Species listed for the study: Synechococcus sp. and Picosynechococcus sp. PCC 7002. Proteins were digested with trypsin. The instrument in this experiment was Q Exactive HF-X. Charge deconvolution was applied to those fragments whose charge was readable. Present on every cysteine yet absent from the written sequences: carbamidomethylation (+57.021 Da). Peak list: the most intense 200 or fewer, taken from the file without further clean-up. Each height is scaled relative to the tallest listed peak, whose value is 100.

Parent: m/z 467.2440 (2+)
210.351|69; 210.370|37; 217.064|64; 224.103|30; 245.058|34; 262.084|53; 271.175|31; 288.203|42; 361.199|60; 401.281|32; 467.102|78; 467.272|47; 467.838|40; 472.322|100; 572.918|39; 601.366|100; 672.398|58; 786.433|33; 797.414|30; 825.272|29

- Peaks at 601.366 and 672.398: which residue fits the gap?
  The gap is 71.032, which matches alanine (A), residue mass 71.037.

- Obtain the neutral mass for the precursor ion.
  932.473 Da; that is (m/z − 1.00728) times 2.

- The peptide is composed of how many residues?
  Residue count: 8.

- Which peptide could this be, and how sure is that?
  M(+15.99)NAEAIIR 99%

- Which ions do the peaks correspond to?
  - y5+, 601.366
- y4+, 472.322
- y6+, 672.398
- b2+, 262.084
- y2+, 288.203
- b2-NH3+, 245.058
- y7+, 786.433
- y3+, 401.281
- y2-NH3+, 271.175

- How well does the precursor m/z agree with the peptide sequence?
  Theoretical m/z 467.2448; mass error -1.6 ppm.